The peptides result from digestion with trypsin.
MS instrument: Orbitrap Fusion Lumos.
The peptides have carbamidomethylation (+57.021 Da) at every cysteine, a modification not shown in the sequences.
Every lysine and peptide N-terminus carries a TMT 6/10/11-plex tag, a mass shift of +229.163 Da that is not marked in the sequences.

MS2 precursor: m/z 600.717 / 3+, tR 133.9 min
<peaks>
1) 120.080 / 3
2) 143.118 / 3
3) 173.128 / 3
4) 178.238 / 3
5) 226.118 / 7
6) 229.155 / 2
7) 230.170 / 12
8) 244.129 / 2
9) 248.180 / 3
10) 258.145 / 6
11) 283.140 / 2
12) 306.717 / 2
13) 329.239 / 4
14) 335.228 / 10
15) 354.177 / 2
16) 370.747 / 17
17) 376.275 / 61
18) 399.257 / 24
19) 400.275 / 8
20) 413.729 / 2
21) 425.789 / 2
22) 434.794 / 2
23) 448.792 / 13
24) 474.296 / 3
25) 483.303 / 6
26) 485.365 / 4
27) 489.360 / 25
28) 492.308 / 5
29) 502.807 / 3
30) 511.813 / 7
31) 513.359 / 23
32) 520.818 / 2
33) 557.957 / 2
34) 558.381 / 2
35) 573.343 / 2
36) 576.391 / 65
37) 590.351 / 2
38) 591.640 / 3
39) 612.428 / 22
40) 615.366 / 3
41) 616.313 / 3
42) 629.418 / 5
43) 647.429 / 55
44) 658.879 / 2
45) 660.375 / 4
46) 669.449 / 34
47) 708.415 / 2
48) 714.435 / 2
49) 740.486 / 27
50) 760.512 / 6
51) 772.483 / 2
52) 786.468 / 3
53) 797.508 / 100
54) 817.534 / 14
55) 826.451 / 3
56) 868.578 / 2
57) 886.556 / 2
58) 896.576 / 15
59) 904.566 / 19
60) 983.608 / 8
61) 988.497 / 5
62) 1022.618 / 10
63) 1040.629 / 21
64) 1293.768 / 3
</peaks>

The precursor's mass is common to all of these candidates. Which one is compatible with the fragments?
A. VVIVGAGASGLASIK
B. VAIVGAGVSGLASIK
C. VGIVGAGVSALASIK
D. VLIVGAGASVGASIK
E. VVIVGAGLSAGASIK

Answer: B (VAIVGAGVSGLASIK).

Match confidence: 0.99
Identified fragments:
| m/z | ion |
|---|---|
| 226.118 | internal GVS-H2O |
| 230.170 | tag ion |
| 244.129 | internal GVS |
| 258.145 | internal SGL |
| 329.239 | b1 |
| 376.275 | y1 |
| 400.275 | b2 |
| 485.365 | a3 |
| 489.360 | y2 |
| 513.359 | b3 |
| 558.381 | y3-H2O |
| 576.391 | y3 |
| 612.428 | b4 |
| 629.418 | y4-H2O |
| 647.429 | y4 |
| 669.449 | b5 |
| 740.486 | b6 |
| 760.512 | y5 |
| 797.508 | b7 |
| 817.534 | y6 |
| 868.578 | a8 |
| 886.556 | y7-H2O |
| 896.576 | b8 |
| 904.566 | y7 |
| 983.608 | b9 |
| 1022.618 | b10-H2O |
| 1040.629 | b10 |
| 1293.768 | b13-H2O |